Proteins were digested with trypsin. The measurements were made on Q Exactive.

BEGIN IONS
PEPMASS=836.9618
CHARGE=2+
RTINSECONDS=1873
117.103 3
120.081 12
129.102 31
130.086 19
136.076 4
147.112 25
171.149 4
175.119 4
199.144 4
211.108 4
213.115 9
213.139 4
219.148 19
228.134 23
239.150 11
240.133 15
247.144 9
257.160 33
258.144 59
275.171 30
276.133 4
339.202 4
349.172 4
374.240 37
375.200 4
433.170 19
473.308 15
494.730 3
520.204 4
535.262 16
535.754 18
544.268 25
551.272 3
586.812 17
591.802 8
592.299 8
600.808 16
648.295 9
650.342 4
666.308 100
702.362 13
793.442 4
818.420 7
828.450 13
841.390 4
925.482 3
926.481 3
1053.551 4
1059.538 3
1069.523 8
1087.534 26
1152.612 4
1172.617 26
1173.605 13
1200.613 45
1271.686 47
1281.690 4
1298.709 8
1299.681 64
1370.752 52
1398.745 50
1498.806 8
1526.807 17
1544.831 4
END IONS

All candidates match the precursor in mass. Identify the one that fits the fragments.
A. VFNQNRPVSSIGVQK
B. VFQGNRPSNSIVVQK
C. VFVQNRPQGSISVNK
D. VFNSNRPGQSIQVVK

Final answer: B, VFQGNRPSNSIVVQK.

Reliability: 99%
Fragment assignments: 1299.681 b12, 258.144 y2-17, 1370.752 a13, 1398.745 b13, 1271.686 a12, 1200.613 b11, 374.240 y3, 257.160 y2-18, 129.102 y1-18, 275.171 y2, 1172.617 a11, 1087.534 b10, 544.268 b10^2, 147.112 y1, 228.134 internal VQ, 130.086 y1-17, 219.148 a2, 535.754 b10-17^2, 1526.807 b14, 600.808 b11^2, 535.262 b10-18^2, 473.308 y4, 828.450 precursor-17^2, 702.362 b6, 120.081 immonium F, 247.144 b2, 592.299 b11-17^2, 1069.523 b10-18, 591.802 b11-18^2, 1298.709 y12, 1498.806 a14, 276.133 internal FQ, 650.342 b12^2, 199.144 internal VV, 375.200 b3, 171.149 internal VV-28, 1059.538 a10